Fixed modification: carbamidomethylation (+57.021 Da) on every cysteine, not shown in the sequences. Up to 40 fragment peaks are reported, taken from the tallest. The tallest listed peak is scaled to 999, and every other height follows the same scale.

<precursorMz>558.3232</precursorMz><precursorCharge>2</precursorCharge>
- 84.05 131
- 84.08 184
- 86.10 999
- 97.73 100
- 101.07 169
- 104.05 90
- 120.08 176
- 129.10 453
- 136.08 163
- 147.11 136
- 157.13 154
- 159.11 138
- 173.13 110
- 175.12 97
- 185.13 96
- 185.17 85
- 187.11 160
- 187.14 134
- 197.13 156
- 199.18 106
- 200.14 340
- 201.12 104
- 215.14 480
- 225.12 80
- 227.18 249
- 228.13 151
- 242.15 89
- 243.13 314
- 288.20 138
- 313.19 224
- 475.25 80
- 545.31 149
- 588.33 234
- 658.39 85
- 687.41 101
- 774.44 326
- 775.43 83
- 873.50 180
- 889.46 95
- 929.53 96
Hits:
- ELVSVLQEAK, probability 99%
Mods: none | Chemical formula: C49H86N12O17 | Monoisotopic mass: 1114.6234 Da | Error: +7.6 ppm | Explained intensity: 63% | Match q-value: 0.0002 | Protein's organism: Nematostella vectensis | Precursor neutral mass: 1114.632 Da | Order not fixed by the main ion series: E1-L2, Q7-A9
Assigned peaks: {"84.05": "imm. E-H2O", "84.08": "imm. K-NH3", "86.10": "imm. L/I", "101.07": "imm. Q", "129.10": "y1-H2O", "147.11": "y1", "159.11": "int. VS-CO", "187.11": "int. VS", "200.14": "y2-H2O", "201.12": "y2-NH3", "215.14": "a2", "225.12": "b2-H2O", "242.15": "int. LQ", "243.13": "b2", "475.25": "y4", "588.33": "y5", "687.41": "y6", "774.44": "y7", "873.50": "y8"}

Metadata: In terms of species, the sample is from Nematostella vectensis. The sample: material: whole polyps (3 females pooled); strain: North Carolina population; treatment: control (20 °C, normal conditions). The protein sample was treated with trypsin for digestion. Setup: Q Exactive, HCD.